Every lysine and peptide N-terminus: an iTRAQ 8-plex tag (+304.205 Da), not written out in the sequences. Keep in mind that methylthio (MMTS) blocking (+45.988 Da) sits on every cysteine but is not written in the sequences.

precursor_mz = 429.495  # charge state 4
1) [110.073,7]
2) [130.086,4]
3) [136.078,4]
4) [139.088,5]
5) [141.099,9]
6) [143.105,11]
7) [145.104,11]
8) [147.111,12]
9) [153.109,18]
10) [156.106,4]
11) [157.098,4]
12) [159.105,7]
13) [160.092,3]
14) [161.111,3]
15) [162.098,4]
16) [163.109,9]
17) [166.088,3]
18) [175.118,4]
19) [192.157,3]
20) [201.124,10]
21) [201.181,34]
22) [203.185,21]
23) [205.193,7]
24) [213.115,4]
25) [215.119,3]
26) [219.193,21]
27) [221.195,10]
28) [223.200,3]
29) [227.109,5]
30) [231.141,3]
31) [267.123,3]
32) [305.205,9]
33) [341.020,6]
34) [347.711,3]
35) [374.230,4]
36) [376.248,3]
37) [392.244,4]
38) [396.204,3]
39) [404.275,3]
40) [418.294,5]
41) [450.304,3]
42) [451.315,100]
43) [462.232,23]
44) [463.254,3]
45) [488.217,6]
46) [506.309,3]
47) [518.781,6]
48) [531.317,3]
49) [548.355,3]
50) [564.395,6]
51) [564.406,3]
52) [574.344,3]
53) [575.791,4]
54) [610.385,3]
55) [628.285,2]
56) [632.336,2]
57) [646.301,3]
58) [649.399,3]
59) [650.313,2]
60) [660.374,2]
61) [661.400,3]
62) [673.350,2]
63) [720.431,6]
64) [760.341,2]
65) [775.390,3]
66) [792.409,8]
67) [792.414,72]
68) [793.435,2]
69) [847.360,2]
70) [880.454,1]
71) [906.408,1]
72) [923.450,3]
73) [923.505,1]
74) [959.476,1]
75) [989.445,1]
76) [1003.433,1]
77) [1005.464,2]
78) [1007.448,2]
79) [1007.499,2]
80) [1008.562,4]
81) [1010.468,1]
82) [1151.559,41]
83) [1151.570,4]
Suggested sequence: SREDMIDIK (almost certain)
Modifications: only the fixed ones
Elemental formula: C59[13C]14H127N19[15N]2O23S
Explained intensity: 37%
Backbone bonds with an ion: 7 of 8
Protein match: Ras-related protein Rab-6A (RAB6A, P20340)
Protein's organism: Homo sapiens
Observed mass: 1713.951 Da
Assignments: 451.315 (y(1) +K) | 564.406 (y(2) +I) | 392.244 (b(1) +S) | 548.355 (b(2) +R) | 792.414 (b(4) +ED) | 923.450 (b(5) +M) | 462.232 (b(5)++) | 518.781 (b(6)++ +I) | 1151.570 (b(7) +D) | 575.791 (y(7)-NH3++) | 531.317 (b(2)-NH3) | 660.374 (b(3)-NH3) | 775.390 (b(4)-NH3) | 649.399 (a(3))

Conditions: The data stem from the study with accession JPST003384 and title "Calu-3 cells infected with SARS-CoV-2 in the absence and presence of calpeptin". Source species: Homo sapiens. Protease: trypsin. MS/MS acquired on TripleTOF 5600.